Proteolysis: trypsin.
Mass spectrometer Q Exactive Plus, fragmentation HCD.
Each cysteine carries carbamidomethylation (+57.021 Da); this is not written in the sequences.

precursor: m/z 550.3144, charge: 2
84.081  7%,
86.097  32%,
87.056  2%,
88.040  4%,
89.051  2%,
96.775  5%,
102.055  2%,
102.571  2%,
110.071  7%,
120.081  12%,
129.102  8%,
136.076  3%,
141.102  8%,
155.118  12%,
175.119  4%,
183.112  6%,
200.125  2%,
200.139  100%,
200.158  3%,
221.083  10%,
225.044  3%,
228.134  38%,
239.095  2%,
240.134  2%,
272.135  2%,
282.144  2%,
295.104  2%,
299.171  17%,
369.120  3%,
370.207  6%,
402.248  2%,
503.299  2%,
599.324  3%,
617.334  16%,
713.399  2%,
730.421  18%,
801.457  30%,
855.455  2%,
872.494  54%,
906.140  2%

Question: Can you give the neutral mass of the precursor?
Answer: 1098.614 Da, found by subtracting 1.00728 from the m/z and multiplying the difference by 2.

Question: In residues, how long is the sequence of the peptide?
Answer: 10 residues.

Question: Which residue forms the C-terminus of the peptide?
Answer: R (arginine).

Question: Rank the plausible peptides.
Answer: NIAALNTLNR (confidence 99%)

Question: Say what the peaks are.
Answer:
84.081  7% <?>,
86.097  32% <immonium L/I>,
87.056  2% <a1>,
88.040  4% <?>,
89.051  2% <?>,
96.775  5% <?>,
102.055  2% <?>,
102.571  2% <?>,
110.071  7% <?>,
120.081  12% <?>,
129.102  8% <?>,
136.076  3% <?>,
141.102  8% <?>,
155.118  12% <?>,
175.119  4% <y1>,
183.112  6% <?>,
200.125  2% <?>,
200.139  100% <a2>,
200.158  3% <?>,
221.083  10% <?>,
225.044  3% <?>,
228.134  38% <b2>,
239.095  2% <?>,
240.134  2% <?>,
272.135  2% <y2-NH3>,
282.144  2% <b3-NH3>,
295.104  2% <?>,
299.171  17% <b3>,
369.120  3% <?>,
370.207  6% <b4>,
402.248  2% <y3>,
503.299  2% <?>,
599.324  3% <y5-H2O>,
617.334  16% <y5>,
713.399  2% <y6-NH3>,
730.421  18% <y6>,
801.457  30% <y7>,
855.455  2% <?>,
872.494  54% <y8>,
906.140  2% <?>

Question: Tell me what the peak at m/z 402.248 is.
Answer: The signal at m/z 402.248 is annotated y3: the last 3 residues (LNR), charge 1+.

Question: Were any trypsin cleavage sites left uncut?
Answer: Zero.

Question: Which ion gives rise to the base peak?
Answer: The ion at m/z 200.139 is a2, corresponding to the first 2 residues (NI), charge 1+, minus CO.

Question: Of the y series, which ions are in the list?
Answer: y1, y3, y5, y6, y7 and y8.